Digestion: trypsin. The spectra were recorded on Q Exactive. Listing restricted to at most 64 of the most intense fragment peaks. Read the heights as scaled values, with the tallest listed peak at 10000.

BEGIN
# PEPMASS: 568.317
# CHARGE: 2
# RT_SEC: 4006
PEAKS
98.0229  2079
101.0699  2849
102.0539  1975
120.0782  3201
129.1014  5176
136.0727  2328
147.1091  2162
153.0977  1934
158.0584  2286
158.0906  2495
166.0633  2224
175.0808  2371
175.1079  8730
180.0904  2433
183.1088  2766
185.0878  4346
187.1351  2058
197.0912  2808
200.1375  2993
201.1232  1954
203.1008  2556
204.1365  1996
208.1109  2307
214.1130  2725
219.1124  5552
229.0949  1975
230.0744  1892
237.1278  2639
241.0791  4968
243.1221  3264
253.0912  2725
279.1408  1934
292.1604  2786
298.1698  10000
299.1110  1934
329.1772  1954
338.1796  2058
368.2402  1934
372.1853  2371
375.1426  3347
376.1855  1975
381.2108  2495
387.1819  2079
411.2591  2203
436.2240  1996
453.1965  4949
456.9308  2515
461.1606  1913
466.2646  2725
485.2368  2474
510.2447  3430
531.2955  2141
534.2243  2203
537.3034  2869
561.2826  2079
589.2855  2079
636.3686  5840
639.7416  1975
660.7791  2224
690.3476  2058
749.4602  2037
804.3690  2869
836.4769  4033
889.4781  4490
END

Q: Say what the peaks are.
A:
  466.2646 y4
  537.3034 y5
  636.3686 y6
  749.4602 y7
  836.4769 y8
  203.1008 b2
  387.1819 b4
  129.1014 y1-H2O
  200.1375 y2-H2O
  201.1232 y2-NH3
  175.1079 a2
  120.0782 immonium F

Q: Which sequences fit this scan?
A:
* TTPSIVAFTAK (prob. 99%)